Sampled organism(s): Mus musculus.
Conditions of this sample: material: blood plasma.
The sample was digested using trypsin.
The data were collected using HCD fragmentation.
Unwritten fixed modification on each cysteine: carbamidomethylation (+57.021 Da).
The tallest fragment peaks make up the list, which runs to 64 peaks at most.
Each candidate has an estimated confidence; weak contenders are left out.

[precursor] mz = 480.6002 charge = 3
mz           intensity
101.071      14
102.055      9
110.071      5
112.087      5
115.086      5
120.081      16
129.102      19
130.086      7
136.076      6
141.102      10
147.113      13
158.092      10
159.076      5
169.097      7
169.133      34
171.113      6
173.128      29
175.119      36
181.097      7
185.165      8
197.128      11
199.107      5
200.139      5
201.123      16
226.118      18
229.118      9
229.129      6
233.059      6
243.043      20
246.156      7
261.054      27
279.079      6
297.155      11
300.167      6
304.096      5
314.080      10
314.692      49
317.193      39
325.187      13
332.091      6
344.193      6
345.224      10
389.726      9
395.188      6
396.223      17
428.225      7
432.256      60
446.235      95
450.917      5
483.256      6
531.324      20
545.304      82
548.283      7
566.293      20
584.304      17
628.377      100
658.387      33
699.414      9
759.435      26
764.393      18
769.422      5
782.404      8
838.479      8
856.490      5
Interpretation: APQVSTPTLVEAAR (very high, 99%)
PTMs: none; Elemental formula: C62H106N18O21; Calculated mass: 1438.7780 Da; Error: +0.5 ppm; Matched intensity: 52%; Bonds covered: 12 of 13; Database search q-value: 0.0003; Source protein: Albumin (Alb, P07724); Taxon: Mus musculus; Order not shown by the fragments: A1-P2
Fragment assignments: imm Q at 101.071 | imm E at 102.055 | imm R-NH3 at 112.087 | a2 at 141.102 | y1-NH3 at 158.092 | b2 at 169.097 | int TP-CO at 171.113 | y1 at 175.119 | int TP-H2O at 181.097 | int TP at 199.107 | int VE-CO at 201.123 | int PQ at 226.118 | int VE at 229.118 | y2-NH3 at 229.129 | y2 at 246.156 | b3 at 297.155 | y3-NH3 at 300.167 | y3 at 317.193 | int PQV at 325.187 | b4 at 396.223 | y4-H2O at 428.225 | y4 at 446.235 | b5 at 483.256 | y5 at 545.304 | b6-H2O at 566.293 | b6 at 584.304 | y6 at 658.387 | y7 at 759.435 | b8-H2O at 764.393 | b8 at 782.404 | y8-H2O at 838.479 | y8 at 856.490